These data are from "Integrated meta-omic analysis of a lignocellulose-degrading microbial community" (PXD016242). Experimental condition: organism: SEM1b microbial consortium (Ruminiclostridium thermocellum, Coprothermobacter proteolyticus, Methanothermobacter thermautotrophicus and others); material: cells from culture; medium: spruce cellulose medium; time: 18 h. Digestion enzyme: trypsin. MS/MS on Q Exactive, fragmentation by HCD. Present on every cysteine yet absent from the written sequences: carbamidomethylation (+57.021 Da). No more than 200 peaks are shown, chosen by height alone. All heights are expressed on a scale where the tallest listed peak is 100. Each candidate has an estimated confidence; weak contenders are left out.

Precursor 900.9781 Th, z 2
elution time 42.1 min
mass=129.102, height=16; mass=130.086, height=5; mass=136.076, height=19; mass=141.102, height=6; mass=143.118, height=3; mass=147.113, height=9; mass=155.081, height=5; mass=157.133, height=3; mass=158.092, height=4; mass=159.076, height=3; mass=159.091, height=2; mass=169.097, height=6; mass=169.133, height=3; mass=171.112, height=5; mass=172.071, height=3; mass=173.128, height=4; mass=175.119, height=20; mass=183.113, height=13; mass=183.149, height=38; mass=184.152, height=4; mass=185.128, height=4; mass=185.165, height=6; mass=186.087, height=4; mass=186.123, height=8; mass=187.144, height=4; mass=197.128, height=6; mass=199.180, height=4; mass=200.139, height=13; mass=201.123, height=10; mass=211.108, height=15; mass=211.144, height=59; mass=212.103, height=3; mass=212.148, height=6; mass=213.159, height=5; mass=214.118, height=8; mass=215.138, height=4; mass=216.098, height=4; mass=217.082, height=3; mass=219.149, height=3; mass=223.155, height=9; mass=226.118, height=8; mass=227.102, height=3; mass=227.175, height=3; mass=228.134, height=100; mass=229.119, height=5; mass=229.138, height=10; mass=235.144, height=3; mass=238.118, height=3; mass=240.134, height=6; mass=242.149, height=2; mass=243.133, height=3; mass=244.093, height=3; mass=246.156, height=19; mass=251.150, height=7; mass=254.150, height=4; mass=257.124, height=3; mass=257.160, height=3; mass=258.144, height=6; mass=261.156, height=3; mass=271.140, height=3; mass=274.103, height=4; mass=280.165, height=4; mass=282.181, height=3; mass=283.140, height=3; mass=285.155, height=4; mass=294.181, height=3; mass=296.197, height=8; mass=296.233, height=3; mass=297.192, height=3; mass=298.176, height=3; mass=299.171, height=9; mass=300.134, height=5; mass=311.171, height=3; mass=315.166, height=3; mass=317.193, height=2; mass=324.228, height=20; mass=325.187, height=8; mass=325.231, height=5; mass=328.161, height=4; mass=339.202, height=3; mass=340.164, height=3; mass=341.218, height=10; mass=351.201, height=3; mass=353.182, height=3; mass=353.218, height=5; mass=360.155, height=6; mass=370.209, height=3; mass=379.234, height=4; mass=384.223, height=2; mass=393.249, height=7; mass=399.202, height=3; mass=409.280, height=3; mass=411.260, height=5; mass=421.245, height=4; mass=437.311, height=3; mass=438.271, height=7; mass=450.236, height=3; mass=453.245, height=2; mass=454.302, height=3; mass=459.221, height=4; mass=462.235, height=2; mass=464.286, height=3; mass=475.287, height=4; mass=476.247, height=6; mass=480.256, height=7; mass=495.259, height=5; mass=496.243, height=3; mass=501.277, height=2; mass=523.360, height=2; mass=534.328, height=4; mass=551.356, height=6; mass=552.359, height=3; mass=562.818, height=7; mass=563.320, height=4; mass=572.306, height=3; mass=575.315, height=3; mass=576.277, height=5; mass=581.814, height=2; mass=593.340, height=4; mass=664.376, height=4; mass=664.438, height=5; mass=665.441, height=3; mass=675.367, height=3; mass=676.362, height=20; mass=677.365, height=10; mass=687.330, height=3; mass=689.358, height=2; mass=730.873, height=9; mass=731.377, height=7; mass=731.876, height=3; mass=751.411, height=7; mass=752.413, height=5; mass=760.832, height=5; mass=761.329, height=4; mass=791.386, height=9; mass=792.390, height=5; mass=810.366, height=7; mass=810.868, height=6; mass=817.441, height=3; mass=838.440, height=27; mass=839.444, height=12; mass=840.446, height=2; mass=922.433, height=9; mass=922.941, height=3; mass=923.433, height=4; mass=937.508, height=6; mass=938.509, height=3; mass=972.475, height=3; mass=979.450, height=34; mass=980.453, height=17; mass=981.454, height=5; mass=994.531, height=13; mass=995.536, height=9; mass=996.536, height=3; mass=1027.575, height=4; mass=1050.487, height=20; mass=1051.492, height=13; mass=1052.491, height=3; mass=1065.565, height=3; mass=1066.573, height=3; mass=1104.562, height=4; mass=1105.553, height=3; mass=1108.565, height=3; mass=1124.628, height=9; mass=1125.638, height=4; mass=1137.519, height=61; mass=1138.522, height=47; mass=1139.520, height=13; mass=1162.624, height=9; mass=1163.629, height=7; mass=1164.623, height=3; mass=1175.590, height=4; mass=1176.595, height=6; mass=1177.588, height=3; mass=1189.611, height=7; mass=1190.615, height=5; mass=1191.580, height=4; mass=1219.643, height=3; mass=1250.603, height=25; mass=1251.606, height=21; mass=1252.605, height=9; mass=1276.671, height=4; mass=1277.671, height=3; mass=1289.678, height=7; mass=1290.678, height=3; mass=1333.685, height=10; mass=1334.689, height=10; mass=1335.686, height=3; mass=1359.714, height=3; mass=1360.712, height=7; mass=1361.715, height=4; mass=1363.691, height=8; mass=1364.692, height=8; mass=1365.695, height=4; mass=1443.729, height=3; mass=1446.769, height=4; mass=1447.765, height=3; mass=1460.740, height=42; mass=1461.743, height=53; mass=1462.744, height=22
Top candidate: LNIPIISAGMDTVTEAR (0.99)
Mods: none
Formula: C77H133N21O26S
Precursor mass error: -1.9 ppm
Intensity explained: 58%
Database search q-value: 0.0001
Taxon: Tepidanaerobacter acetatoxydans
Precursor neutral mass: 1799.942 Da
Residues the ladder does not order: L1-N2, T14-E15
Peak annotations:
mz,ion
158.09,y1-NH3
159.08,internal SA
173.13,internal IS-CO
175.12,y1
183.11,internal IS-H2O
183.15,internal IP-CO
184.15,internal IP-CO 13C
199.18,internal II-CO
200.14,a2
201.12,internal IS
211.11,b2-NH3
211.14,internal IP
212.15,internal IP 13C
216.10,internal SAG
217.08,internal DT
227.18,internal II
228.13,b2
229.14,b2 13C
246.16,y2
324.23,internal IPI
325.19,internal NIP
325.23,internal IPI 13C
341.22,b3
411.26,internal PIIS
421.25,b4-NH3
437.31,internal IPII
438.27,b4
459.22,y4-NH3
476.25,y4
523.36,a5
534.33,b5-NH3
551.36,b5
552.36,b5 13C
575.32,y5
664.44,b6
665.44,b6 13C
676.36,y6
677.37,y6 13C
730.87,y14++
731.38,y14++ 13C
731.88,y14++ 13C2
791.39,y7
792.39,y7 13C
922.43,y8
923.43,y8 13C
979.45,y9
980.45,y9 13C
981.45,y9 13C2
1050.49,y10
1051.49,y10 13C
1052.49,y10 13C2
1108.57,b11-NH3
1137.52,y11
1138.52,y11 13C
1139.52,y11 13C2
1250.60,y12
1251.61,y12 13C
1252.61,y12 13C2
1363.69,y13
1364.69,y13 13C
1365.70,y13 13C2
1460.74,y14
1461.74,y14 13C
1462.74,y14 13C2